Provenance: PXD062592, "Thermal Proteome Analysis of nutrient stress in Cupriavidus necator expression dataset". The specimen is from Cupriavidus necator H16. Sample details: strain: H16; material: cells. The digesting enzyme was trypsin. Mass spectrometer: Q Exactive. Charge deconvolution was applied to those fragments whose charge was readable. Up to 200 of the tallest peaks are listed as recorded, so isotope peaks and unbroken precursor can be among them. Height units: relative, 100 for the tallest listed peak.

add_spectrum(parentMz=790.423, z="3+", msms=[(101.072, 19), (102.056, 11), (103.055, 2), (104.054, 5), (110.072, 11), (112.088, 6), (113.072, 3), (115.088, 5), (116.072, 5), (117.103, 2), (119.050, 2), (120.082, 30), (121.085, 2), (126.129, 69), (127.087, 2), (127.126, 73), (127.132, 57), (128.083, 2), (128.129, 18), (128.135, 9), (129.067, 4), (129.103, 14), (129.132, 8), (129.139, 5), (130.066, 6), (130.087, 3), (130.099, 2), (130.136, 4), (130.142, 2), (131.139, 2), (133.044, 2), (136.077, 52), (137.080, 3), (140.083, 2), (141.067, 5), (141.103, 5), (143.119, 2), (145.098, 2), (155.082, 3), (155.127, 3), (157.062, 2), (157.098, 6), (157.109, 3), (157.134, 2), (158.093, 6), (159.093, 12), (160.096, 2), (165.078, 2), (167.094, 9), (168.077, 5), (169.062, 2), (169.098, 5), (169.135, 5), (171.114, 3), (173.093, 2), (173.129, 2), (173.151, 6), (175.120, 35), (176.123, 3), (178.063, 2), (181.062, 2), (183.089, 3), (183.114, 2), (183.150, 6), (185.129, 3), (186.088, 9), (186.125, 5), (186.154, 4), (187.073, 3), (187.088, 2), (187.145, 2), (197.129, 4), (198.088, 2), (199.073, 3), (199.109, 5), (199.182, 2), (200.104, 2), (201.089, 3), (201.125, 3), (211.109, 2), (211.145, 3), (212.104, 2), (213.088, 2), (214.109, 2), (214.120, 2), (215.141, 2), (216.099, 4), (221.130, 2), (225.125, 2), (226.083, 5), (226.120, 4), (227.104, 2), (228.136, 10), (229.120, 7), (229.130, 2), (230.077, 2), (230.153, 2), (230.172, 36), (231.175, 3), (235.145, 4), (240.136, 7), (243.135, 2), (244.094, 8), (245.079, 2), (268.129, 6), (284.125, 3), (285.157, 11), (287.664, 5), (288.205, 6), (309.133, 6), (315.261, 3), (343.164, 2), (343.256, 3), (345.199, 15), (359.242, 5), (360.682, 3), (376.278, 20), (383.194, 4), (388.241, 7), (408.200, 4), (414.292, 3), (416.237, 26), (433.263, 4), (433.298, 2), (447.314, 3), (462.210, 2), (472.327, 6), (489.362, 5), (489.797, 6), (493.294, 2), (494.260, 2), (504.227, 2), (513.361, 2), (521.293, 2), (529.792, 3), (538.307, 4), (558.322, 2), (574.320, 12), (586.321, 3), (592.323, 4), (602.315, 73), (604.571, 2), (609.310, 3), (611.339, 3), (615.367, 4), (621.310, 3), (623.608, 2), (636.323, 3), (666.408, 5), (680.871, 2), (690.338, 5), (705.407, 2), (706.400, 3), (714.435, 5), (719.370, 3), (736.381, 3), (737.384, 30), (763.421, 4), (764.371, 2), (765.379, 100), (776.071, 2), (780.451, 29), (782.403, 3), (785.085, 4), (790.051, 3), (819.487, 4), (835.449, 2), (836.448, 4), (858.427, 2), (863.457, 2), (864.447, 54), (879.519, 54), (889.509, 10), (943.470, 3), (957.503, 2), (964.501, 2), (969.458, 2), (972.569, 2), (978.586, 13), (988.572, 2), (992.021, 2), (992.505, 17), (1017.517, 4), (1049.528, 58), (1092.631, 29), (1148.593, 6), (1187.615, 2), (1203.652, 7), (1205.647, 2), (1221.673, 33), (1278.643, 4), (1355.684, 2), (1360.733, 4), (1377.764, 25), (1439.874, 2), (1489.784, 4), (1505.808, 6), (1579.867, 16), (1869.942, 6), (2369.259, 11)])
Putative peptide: (tmt)-DAWYVQGVENVVNH(cam)IALR
P(correct): 90%
Modified residues: a TMT 6/10/11-plex tag on the N-terminus and carbamidomethylation on H14; Calculated monoisotopic mass: 2368.2491 Da; Intensity explained: 73%; Bond coverage: 17 of 17; Source protein: BON domain-containing protein (H16_B1103, Q0K280); Position in protein: 225-242; Taxon: Cupriavidus necator; Stretches of unproven order: none
Peak annotations: Imm-Q = 101.072, Imm-E = 102.056, Imm-H = 110.072, Imm-R-17 = 112.088, tag reporter = 126.129, tag reporter = 127.126, tag reporter = 127.132, tag reporter = 128.129, tag reporter = 128.135, int. GV-28 = 129.103, tag reporter = 129.132, tag reporter = 129.139, tag reporter = 130.136, tag reporter = 130.142, tag reporter = 131.139, Imm-Y = 136.077, Imm-Y iso1 = 137.080, int. GV = 157.098, y1-18 = 157.109, int. IA-28 = 157.134, y1-17 = 158.093, Imm-W = 159.093, Imm-W iso1 = 160.096, y1 = 175.120, y1 iso1 = 176.123, int. IA = 185.129, int. QG = 186.088, int. NV-28 = 186.125, int. VE-28 = 201.125, int. VE-18 = 211.109, int. NV = 214.120, int. EN-28 = 216.099, int. EN-18 = 226.083, int. VQ = 228.136, int. VE = 229.120, cleaved tag = 230.172, cleaved tag iso1 = 231.175, int. EN = 244.094, int. VQG = 285.157, y2 = 288.205, int. NH(cam) = 309.133, int. VEN = 343.164, b1 = 345.199, y3 = 359.242, a2 = 388.241, int. VNH(cam) = 408.200, b2 = 416.237, y4 = 472.327, y8^2+ = 489.797, y9-17^2+ = 538.307, a3 = 574.320, b3 = 602.315, y10^2+ = 611.339, y5 = 666.408, y12-17^2+ = 680.871, a4 = 737.384, y6-17 = 763.421, b4 = 765.379, y6 = 780.451, a5 = 836.448, b5 = 864.447, y7 = 879.519, y8 = 978.586, b6 = 992.505, b7 = 1049.528, y9 = 1092.631, b8 = 1148.593, y10-18 = 1203.652, y10 = 1221.673, y12-17 = 1360.733, y12 = 1377.764, y13 = 1505.808, precursor = 2369.259